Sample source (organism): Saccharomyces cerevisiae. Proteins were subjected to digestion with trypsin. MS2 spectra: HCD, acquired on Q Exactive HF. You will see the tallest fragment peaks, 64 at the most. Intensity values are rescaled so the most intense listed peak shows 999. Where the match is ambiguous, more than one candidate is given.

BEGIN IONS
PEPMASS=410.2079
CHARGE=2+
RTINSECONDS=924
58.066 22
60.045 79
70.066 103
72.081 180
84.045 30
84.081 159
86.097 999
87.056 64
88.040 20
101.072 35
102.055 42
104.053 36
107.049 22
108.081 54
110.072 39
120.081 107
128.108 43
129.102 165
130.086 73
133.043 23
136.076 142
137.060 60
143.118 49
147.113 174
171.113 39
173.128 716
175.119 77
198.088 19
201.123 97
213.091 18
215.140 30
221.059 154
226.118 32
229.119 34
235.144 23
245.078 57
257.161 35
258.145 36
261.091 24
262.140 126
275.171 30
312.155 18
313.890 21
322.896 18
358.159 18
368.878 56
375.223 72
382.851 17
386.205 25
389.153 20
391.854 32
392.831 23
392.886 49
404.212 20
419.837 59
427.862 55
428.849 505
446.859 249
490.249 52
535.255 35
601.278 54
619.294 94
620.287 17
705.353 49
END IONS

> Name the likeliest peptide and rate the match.
* SLEDLDK (prob. 95%)

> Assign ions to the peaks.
[(147.113, "y1"), (262.140, "y2"), (375.223, "y3"), (490.249, "y4"), (619.294, "y5"), (201.123, "b2"), (129.102, "y1-18"), (130.086, "y1-17"), (601.278, "y5-18"), (312.155, "b3-18"), (60.045, "a1"), (173.128, "a2"), (229.119, "int DL"), (245.078, "int ED"), (358.159, "int LED"), (84.045, "imm(E-18)"), (84.081, "imm(K-17)"), (86.097, "imm(L/I)"), (88.040, "imm(D)"), (102.055, "imm(E)")]

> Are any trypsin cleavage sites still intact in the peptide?
Missed cleavages: none.

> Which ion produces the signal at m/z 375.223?
m/z 375.223 is y3: the last 3 residues (LDK), charge 1+.

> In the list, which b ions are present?
b2.